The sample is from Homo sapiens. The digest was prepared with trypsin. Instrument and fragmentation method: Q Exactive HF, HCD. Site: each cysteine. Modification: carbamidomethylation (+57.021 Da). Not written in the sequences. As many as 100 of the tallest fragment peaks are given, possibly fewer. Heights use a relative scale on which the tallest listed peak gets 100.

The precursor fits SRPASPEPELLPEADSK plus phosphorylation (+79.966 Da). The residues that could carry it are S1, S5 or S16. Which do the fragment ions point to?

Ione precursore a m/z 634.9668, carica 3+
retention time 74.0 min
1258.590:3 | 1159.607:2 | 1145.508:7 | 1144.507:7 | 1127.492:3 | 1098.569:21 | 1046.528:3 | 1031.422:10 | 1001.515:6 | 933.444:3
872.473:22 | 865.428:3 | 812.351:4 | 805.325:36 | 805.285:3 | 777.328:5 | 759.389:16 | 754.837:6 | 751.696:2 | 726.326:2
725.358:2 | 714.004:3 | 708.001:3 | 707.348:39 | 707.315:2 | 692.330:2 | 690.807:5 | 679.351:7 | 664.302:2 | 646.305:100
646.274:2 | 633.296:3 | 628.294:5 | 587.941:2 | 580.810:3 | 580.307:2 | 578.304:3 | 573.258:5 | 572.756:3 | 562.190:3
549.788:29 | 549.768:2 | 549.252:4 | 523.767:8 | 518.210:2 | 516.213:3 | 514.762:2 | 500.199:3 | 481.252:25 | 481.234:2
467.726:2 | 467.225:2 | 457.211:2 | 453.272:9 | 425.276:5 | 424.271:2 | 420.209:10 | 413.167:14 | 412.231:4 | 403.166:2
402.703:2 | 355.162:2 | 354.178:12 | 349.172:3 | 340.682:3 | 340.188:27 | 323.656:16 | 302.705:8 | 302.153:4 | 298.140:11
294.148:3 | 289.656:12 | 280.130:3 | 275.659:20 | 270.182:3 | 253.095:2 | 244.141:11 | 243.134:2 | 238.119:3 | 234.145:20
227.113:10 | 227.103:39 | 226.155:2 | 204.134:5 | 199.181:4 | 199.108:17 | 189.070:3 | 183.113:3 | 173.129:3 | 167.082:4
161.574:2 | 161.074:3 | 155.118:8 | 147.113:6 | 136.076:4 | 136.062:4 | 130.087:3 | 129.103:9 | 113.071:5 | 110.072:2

Ion evidence (b2 at 244.141 and b4 at 412.231) fits S5, not S1. y10^2+ at 549.788, y6 at 646.305 and b7 at 805.325: consistent with S5, not with S16. The modification is assigned to S5: SRPAS[Phospho]PEPELLPEADSK.

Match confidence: 99%
Peak annotations: y1-H2O = 129.103; y1-NH3 = 130.087; y1 = 147.113; internal PE-CO = 199.108; internal PE = 227.103; b2-NH3 = 227.113; y2 = 234.145; internal EL = 243.134; b2 = 244.141; internal PEA-H2O = 280.130; b6-H3PO4^2+ = 289.656; internal PEA = 298.140; y6^2+ = 323.656; internal PEL = 340.188; y3 = 349.172; b7-H3PO4^2+ = 354.178; b8-H3PO4^2+ = 402.703; b7^2+ = 403.166; b4 = 412.231; internal PEAD = 413.167; y4 = 420.209; internal PELL = 453.272; b9-H3PO4^2+ = 467.225; b9-H3PO4^2+ M+1 = 467.726; b5-H3PO4 = 481.252; internal PEADS = 500.199; b9^2+ = 516.213; b10-H3PO4^2+ = 523.767; y5 = 549.252; y10^2+ = 549.788; internal PAS[Phospho]PE = 562.190; b10^2+ = 572.756; b6-H3PO4 = 578.304; b11-H3PO4^2+ = 580.307; b11-H3PO4^2+ M+1 = 580.810; y6-H2O = 628.294; y6 = 646.305; b7-H3PO4 = 707.348; y7 = 759.389; a7 = 777.328; b7 = 805.325; y8 = 872.473; b9-H3PO4 = 933.444; y9 = 1001.515; b9 = 1031.422; b10-H3PO4 = 1046.528; y10 = 1098.569; b10 = 1144.507; b10 M+1 = 1145.508; b11-H3PO4 = 1159.607